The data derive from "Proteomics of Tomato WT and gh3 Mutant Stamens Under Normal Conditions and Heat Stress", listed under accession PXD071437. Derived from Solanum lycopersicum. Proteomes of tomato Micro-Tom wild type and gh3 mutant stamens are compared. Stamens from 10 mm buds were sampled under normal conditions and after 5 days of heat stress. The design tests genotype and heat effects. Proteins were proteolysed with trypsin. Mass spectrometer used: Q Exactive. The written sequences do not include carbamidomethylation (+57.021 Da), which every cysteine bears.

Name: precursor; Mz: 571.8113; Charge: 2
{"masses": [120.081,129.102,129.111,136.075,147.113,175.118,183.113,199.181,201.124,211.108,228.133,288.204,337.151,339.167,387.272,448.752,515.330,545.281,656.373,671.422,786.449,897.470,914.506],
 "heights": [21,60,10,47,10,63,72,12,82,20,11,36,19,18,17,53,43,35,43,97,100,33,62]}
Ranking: {"EVQDGVQVIR": "99%"}
Modifications: none
Molecular formula: C48H83N15O17
Mass error: -1.0 ppm
Protein: DUF1421 domain-containing protein (LOC101257918, A0A3Q7FA76)
Taxon: Solanum lycopersicum
Residues whose order the peaks leave open: E1-V2, G5-V6
Explained peaks: 175.118 [y1+], 201.124 [a2+], 211.108 [b2-H2O+], 228.133 [internal VQ], 288.204 [y2+], 339.167 [b3-H2O+], 387.272 [y3+], 448.752 [y8-H2O++], 515.330 [y4+], 671.422 [y6+], 786.449 [y7+], 897.470 [y8-NH3+], 914.506 [y8+]